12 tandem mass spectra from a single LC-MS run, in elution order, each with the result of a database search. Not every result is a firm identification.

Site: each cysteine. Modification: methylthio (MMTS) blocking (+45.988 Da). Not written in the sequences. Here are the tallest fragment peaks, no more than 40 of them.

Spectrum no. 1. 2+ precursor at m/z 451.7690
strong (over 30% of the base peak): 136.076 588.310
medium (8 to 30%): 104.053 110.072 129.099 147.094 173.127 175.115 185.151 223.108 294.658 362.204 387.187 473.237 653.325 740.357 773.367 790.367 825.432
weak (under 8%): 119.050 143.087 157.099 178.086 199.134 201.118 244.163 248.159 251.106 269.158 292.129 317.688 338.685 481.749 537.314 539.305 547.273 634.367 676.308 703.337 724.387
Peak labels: -
Top hit: no peptide assigned

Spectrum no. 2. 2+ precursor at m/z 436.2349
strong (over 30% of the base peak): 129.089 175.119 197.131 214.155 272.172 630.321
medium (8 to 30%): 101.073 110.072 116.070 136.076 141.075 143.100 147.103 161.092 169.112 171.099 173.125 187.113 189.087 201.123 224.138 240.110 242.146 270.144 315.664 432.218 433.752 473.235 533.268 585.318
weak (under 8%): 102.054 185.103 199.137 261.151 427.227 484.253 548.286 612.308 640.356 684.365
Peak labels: 102.054 -> E immonium, 175.119 -> y1, 214.155 -> a2, 224.138 -> b2-H2O, 315.664 -> y5^2, 427.227 -> precursor-H2O^2, 432.218 -> y3, 533.268 -> y4, 612.308 -> y5-H2O, 630.321 -> y5
Top hit: QLPTQER
Probability correct: 80%

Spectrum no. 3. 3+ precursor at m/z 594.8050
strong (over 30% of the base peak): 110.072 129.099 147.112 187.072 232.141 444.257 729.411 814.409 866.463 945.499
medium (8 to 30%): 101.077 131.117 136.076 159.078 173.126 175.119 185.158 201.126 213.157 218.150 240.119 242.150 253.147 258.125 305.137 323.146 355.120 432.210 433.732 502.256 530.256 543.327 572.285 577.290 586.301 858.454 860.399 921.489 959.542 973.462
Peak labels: -
Top hit: no confident match

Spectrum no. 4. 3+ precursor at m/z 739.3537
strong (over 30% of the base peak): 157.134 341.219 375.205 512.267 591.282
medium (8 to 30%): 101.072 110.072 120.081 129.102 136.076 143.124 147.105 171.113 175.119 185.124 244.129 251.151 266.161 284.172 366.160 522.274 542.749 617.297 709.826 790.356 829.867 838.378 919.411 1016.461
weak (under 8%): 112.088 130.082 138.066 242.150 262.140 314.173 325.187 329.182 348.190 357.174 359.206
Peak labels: 101.072 -> Q immonium, 112.088 -> R-NH3 immonium, 157.134 -> a2, 175.119 -> y1, 314.173 -> b3, 357.174 -> int. LEN, 359.206 -> y3, 709.826 -> y14^2, 790.356 -> y8, 829.867 -> y16-NH3^2, 838.378 -> y16^2, 919.411 -> y9, 1016.461 -> y19^2
Top hit: ALENLQEADGQKEESGASPSR
Probability correct: 90%

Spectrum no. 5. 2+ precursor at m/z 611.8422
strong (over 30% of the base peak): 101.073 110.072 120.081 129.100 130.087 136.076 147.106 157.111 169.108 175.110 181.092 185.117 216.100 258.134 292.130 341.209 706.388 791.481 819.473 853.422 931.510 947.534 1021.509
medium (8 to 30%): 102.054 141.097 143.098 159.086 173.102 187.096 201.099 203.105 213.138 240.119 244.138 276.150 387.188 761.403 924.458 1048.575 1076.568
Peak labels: 102.054 -> E immonium, 130.087 -> y1-NH3, 276.150 -> y2, 387.188 -> y3-NH3, 706.388 -> b6, 791.481 -> a7, 819.473 -> b7, 947.534 -> b8, 1048.575 -> a9, 1076.568 -> b9
Top hit: [Gln->pyro-Glu]-QDRPLLIQEK
Probability correct: 65%

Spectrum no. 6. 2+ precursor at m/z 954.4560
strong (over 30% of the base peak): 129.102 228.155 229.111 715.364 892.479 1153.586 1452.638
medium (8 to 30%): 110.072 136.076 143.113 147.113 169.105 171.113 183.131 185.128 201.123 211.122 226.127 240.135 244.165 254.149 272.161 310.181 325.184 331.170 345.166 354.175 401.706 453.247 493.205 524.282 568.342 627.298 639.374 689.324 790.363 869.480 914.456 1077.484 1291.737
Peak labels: 129.102 -> y1-H2O, 136.076 -> Y immonium, 147.113 -> y1, 201.123 -> a2, 310.181 -> y2, 627.298 -> y5, 790.363 -> y6, 1077.484 -> y8, 1452.638 -> y11
Top hit: EVVKPYDWTYTTDYK
Probability correct: 90%

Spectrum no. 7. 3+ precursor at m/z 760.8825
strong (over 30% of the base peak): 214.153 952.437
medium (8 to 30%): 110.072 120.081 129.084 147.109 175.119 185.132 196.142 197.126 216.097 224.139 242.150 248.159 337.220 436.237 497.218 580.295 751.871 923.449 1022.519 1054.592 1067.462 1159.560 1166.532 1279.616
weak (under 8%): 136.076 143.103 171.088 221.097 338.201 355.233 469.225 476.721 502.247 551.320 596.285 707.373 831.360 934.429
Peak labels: -
Top hit: no confident match
Several fragments fit a peptide of similar m/z: QIIVDPSTFSEER, 2+, precursor 760.88. Ions: 175.119 -> y1, 242.150 -> b2, 355.233 -> b3, 952.437 -> y8, 1067.462 -> y9, 1166.532 -> y10, 1279.616 -> y11

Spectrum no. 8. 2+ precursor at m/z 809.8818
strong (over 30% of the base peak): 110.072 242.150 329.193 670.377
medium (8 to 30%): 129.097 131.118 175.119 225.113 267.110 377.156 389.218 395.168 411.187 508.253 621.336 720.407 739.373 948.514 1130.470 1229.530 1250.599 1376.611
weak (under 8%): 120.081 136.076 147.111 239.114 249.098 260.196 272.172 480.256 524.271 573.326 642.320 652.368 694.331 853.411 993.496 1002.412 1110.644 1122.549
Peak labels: -
Top hit: no reliable match
Several fragments fit a peptide of similar m/z: HEQILVLDPPTDLK, 2+, precursor 809.44. Ions: 147.111 -> y1, 260.196 -> y2, 267.110 -> b2, 395.168 -> b3, 508.253 -> b4, 573.326 -> y5, 621.336 -> b5, 670.377 -> y6, 720.407 -> b6, 948.514 -> b8, 1110.644 -> y10

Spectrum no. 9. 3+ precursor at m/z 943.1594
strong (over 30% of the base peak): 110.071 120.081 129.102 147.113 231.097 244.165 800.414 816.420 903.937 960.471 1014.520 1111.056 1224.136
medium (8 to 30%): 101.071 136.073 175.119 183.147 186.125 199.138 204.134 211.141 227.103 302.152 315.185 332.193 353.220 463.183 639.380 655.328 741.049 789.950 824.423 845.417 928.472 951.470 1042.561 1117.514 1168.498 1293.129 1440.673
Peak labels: 101.071 -> Q immonium, 110.071 -> H immonium, 129.102 -> y1-H2O, 136.073 -> Y immonium, 147.113 -> y1, 186.125 -> y2-H2O, 204.134 -> y2, 332.193 -> y3, 655.328 -> b12-NH3^2, 800.414 -> y7, 845.417 -> b15^2, 928.472 -> y8, 1014.520 -> b18^2, 1042.561 -> y18^2, 1224.136 -> y21^2
Top hit: [Gln->pyro-Glu]-QGLVPEHVETRPLYSPLQPEIEQGK
Probability correct: 90%

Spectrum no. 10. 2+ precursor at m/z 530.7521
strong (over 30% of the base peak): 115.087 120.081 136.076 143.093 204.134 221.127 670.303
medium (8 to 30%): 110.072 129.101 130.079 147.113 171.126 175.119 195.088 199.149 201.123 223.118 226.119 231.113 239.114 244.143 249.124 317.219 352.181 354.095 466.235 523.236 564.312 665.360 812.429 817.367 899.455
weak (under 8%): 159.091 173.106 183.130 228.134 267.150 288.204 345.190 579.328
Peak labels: 115.087 -> a2, 120.081 -> F immonium, 129.101 -> y1-H2O, 147.113 -> y1, 204.134 -> y2, 221.127 -> int. TF-CO, 226.119 -> b3-H2O, 231.113 -> int. TF-H2O, 249.124 -> int. TF, 317.219 -> y3, 354.095 -> int. FGC, 523.236 -> y5, 670.303 -> y6, 817.367 -> y7
Top hit: AATFFGCIGK
Probability correct: 95%

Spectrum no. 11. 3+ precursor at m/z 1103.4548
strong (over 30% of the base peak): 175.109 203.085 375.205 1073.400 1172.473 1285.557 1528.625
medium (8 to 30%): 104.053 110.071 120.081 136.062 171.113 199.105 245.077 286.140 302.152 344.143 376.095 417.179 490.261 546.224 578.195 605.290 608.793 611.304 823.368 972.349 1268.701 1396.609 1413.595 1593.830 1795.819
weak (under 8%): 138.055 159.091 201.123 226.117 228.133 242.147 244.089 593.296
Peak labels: -
Top hit: none found
Several fragments fit a peptide of similar m/z: MAVDEMDQLVTCSMDDTVR, 2+, precursor 1102.95. Ions: 203.085 -> b2, 302.152 -> b3, 417.179 -> b4, 490.261 -> y4, 546.224 -> b5, 605.290 -> y5, 1073.400 -> y9, 1172.473 -> y10, 1285.557 -> y11

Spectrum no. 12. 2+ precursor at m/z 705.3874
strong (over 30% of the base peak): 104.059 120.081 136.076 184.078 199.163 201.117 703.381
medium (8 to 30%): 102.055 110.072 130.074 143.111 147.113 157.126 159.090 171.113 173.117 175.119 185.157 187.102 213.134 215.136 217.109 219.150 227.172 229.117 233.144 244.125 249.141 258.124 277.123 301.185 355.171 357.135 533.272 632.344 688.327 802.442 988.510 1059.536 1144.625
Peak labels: -
Top hit: unassigned

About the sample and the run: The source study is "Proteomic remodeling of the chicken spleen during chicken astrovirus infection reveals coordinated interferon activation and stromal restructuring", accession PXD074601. Sample from Gallus gallus. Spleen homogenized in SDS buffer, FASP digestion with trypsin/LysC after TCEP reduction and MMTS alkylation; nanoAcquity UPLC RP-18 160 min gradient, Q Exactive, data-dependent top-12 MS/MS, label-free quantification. Conditions of this sample: strain: specific-pathogen-free White Leghorn; material: spleen; time: 4 days post-infection. The enzyme used for digestion was trypsin. Data acquired on Q Exactive.